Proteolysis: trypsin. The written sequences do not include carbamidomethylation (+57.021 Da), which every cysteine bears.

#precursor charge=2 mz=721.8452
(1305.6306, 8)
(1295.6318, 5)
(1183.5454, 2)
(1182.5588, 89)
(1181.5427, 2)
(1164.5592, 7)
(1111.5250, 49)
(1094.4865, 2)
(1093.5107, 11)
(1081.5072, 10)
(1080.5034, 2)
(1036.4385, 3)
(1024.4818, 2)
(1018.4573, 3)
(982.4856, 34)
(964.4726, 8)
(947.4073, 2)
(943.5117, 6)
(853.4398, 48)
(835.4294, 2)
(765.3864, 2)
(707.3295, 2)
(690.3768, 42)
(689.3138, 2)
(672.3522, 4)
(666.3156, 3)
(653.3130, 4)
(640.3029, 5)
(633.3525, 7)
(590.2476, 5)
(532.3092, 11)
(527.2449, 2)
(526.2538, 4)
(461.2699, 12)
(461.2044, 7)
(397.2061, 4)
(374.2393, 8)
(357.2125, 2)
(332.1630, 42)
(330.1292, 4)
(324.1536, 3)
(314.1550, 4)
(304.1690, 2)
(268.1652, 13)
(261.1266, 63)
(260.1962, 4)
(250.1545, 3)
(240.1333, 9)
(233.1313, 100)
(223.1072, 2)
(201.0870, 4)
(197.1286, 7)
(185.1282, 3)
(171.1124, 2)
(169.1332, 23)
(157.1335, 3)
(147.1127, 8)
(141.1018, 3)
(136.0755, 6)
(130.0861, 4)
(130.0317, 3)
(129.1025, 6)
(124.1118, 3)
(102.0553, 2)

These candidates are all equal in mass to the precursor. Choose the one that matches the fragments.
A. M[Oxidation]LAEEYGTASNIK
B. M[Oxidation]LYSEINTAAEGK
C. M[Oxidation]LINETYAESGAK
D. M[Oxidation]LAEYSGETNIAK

A, namely M[Oxidation]LAEEYGTASNIK.

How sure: 0.99
Interpreted peaks:
147.11 y1
260.20 y2
374.24 y3
461.27 y4
532.31 y5
633.35 y6
690.38 y7
853.44 y8
982.49 y9
1111.53 y10
1182.56 y11
1295.63 y12
261.13 b2
332.16 b3
461.20 b4
590.25 b5
129.10 y1-H2O
130.09 y1-NH3
357.21 y3-NH3
835.43 y8-H2O
964.47 y9-H2O
1093.51 y10-H2O
1094.49 y10-NH3
1164.56 y11-H2O
197.13 b2-CH4SO
268.17 b3-CH4SO
314.16 b3-H2O
397.21 b4-CH4SO
689.31 b6-CH4SO
233.13 a2
304.17 a3
157.13 internal LA-CO
185.13 internal LA
201.09 internal AE
330.13 internal AEE
102.06 Imm-E
136.08 Imm-Y